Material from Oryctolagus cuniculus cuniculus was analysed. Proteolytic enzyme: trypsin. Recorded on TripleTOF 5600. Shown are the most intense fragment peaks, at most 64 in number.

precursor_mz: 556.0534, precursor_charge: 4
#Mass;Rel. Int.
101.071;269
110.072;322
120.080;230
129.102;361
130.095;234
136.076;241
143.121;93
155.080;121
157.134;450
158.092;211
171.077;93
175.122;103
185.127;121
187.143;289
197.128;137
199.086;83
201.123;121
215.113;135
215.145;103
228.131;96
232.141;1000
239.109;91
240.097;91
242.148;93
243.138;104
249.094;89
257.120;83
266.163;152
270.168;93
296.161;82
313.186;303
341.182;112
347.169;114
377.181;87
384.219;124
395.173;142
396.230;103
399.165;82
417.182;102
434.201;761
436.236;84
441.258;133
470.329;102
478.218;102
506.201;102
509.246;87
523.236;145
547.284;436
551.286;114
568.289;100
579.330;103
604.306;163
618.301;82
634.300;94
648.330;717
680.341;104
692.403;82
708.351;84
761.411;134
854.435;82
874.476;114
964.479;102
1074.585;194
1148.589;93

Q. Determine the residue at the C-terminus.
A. Arginine, written R.

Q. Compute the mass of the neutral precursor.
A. 2220.184 Da, calculated as (m/z − 1.00728) × 4.

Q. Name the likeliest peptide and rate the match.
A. ALQALQQEHKAELITISDGR
How sure: 0.99
Other candidates: none found

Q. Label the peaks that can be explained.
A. 175.122 [y1], 232.141 [y2], 347.169 [y3], 434.201 [y4], 547.284 [y5], 648.330 [y6], 761.411 [y7], 1074.585 [y10], 185.127 [b2], 313.186 [b3], 384.219 [b4], 158.092 [y1-NH3], 215.113 [y2-NH3], 854.435 [y15-NH3^2], 296.161 [b3-NH3], 157.134 [a2], 201.123 [IS internal], 266.163 [HK internal], 101.071 [imm. Q], 110.072 [imm. H]

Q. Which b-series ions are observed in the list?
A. b2, b3 and b4.

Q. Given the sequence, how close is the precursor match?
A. -0.8 ppm, based on a calculated m/z of 556.0538.

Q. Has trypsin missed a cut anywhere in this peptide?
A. Missed sites: 1, after K10.

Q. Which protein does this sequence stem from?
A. Vacuolar protein-sorting-associated protein 25 (VPS25, A0A5F9CH05), residues 152 to 171.